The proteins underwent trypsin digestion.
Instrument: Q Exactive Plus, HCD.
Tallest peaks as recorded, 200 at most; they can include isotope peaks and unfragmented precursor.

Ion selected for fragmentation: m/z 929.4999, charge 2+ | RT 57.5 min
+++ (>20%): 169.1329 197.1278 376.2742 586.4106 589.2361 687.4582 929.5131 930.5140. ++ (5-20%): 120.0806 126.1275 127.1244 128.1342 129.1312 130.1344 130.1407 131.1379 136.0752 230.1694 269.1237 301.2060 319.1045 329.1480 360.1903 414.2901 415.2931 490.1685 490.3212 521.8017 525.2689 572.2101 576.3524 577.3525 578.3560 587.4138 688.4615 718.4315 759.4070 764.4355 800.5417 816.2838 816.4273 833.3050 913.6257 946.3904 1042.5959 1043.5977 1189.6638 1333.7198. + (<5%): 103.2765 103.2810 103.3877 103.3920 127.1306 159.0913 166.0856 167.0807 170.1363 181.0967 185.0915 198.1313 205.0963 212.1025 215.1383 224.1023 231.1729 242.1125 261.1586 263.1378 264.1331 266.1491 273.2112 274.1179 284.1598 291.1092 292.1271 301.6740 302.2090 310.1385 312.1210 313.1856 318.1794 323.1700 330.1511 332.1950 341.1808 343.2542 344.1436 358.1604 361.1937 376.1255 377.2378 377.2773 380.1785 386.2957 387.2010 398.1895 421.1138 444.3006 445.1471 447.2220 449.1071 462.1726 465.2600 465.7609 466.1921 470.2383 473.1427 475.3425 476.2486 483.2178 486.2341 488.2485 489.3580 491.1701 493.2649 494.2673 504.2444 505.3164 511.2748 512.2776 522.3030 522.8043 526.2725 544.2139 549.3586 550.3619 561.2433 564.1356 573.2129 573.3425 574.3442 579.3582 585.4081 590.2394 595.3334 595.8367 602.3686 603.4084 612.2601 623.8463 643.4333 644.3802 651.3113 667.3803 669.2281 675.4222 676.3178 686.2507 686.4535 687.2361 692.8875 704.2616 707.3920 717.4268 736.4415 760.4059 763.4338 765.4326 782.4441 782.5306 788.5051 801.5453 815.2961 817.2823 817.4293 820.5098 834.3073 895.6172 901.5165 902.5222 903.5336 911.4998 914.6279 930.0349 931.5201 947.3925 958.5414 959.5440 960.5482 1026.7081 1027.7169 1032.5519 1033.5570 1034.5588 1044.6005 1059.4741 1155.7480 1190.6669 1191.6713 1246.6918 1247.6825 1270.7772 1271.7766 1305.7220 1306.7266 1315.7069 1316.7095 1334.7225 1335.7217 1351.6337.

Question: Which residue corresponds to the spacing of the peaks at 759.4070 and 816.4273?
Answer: gap=57.0203; residue=glycine (G); residue mass=57.0215

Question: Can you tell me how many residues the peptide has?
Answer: 15 residues in total.

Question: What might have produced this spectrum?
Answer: (+229.16)-LTEADGIIFGSPVYF 0.99

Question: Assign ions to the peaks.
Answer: y_1 166.0856, y_2 329.1480, y_4 525.2689, b_1 343.2542, b_2 444.3006, b_3 573.3425, b_4 644.3802, b_5 759.4070, b_6 816.4273, b_8 1042.5959, b_9 1189.6638, b_10 1246.6918, b_11 1333.7198, y_6-H2O 651.3113, b_7-H2O 911.4998, b_11-H2O 1315.7069, a_11 1305.7220, imm F 120.0806, imm Y 136.0752, whole tag 230.1694, reporter ion 126.1275, reporter ion 127.1244, reporter ion 127.1306, reporter ion 128.1342, reporter ion 129.1312, reporter ion 130.1344, reporter ion 130.1407, reporter ion 131.1379, whole tag 13C 231.1729, y_2 13C 330.1511, y_4 13C 526.2725, b_3 13C 574.3442, b_5 13C 760.4059, b_6 13C 817.4293, b_8 13C 1043.5977, b_8 13C2 1044.6005, b_9 13C 1190.6669, b_9 13C2 1191.6713, a_11 13C 1306.7266, b_11-H2O 13C 1316.7095, b_11 13C 1334.7225, b_11 13C2 1335.7217

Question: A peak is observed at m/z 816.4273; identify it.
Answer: What appears at m/z 816.4273 is b_6, namely the first 6 residues (LTEADG), charge 1+.

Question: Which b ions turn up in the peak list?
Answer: b1, b2, b3, b4, b5, b6, b8, b9, b10 and b11.